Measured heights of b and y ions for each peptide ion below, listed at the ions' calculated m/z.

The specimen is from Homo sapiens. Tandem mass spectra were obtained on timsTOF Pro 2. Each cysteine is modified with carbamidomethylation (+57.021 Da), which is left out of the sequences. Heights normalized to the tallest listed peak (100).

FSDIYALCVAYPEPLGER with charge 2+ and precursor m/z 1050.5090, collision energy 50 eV
350.135	56	b3
361.183	74	y3
463.219	50	b4
571.320	93	y5
626.282	50	b5
697.319	55	b6
700.362	47	y6
797.415	100	y7
810.403	52	b7
960.479	50	y8
970.434	66	b8
1031.516	79	y9
1140.539	31	b10
1290.615	51	y11
1303.603	28	b11
1403.699	33	y12
1474.736	6	y13

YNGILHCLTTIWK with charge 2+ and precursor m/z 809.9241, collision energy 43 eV
278.114	84	b2
333.192	100	y2
335.135	63	b3
446.276	81	y3
448.219	32	b4
547.324	51	y4
561.303	48	b5
648.372	91	y5
698.362	42	b6
761.456	52	y6
858.393	66	b7
921.486	31	y7
971.477	74	b8
1058.545	47	y8
1072.524	30	b9
1171.629	18	y9
1173.572	17	b10
1286.656	29	b11
1341.735	10	y11

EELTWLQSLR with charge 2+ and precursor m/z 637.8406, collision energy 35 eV
259.092	25	b2
288.203	25	y2
375.235	18	y3
473.224	14	b4
503.294	60	y4
616.378	47	y5
802.457	100	y6
903.505	39	y7
1016.589	53	y8

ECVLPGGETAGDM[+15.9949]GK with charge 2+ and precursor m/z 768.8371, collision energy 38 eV
290.081	62	b2
351.170	54	y3
389.149	68	b3
502.233	99	b4
594.255	63	y6
695.303	22	y7
881.367	60	y9
938.388	51	y10
1035.441	100	y11
1148.525	41	y12
1407.624	19	y14

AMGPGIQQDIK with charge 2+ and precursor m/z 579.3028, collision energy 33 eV
260.197	49	y2
503.282	57	y4
527.265	47	b6
631.341	55	y5
744.425	48	y6
801.446	43	y7
898.409	26	b9
898.499	6	y8
955.521	100	y9
1011.493	41	b10
1086.561	62	y10

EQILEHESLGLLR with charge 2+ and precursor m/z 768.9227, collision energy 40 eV
371.193	69	b3
458.309	98	y4
571.393	76	y5
613.319	100	b5
750.378	90	b6
787.467	78	y7
924.526	58	y8
1053.569	32	y9
1166.653	84	y10
1279.737	7	y11

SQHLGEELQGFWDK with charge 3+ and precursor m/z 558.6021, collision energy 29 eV
262.140	39	y2
353.157	18	b3
391.177	26	b7 2+
448.219	20	y3
466.241	23	b4
523.262	20	b5
595.287	9	y4
652.305	100	b6
652.309	60	y5
729.854	16	y12 2+
764.347	24	b13 2+
780.367	19	y6
781.348	32	b7
893.452	15	y7
894.432	10	b8
1022.490	2	b9
1226.580	13	b11

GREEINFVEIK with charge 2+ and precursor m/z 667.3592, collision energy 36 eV
260.197	24	y2
343.172	26	b3
389.239	45	y3
472.215	30	b4
488.308	37	y4
585.299	38	b5
635.376	22	y5
699.342	66	b6
749.419	25	y6
846.410	100	b7
862.503	21	y7
945.479	65	b8
1074.521	38	b9
1120.589	15	y9
1187.605	18	b10

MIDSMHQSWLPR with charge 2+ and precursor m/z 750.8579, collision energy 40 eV
272.172	85	y2
385.256	55	y3
571.335	89	y4
578.231	42	b5
658.367	100	y5
715.290	71	b6
786.426	76	y6
843.349	43	b7
923.485	63	y7
1054.525	57	y8
1141.557	28	y9
1256.584	22	y10

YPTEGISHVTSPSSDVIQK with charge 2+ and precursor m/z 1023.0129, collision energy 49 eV
362.171	26	b3
487.324	89	y4
548.235	82	b5
873.468	100	y8
885.410	62	b8
1172.558	32	b11
1297.675	81	y12
1558.702	85	b15